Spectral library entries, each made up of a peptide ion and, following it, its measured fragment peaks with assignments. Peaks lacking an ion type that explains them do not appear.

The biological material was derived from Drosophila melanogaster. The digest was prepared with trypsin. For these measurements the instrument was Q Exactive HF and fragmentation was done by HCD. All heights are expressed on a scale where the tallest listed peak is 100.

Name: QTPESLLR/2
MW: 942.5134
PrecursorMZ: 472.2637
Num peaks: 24
70.066 36 P immonium
84.045 8 E-H2O immonium
86.097 33 L/I immonium
101.071 6 a_1
158.092 5 y_1-NH3
175.119 52 y_1
199.108 8 int(TP)
201.124 9 int(SL)
202.119 17 a_2
212.103 25 b_2-H2O
213.088 7 b_2-NH3
227.103 13 int(PE)
230.114 13 b_2
271.177 10 y_2-NH3
288.201 12 y_2
314.138 4 int(PES)
348.705 5 y_6-H2O 2+
357.711 44 y_6 2+
401.288 5 y_3
463.260 14 precursor-H2O 2+
488.320 32 y_4
617.362 23 y_5
697.385 4 y_6-NH3
714.416 100 y_6
Confidence in the match: very strong, 99%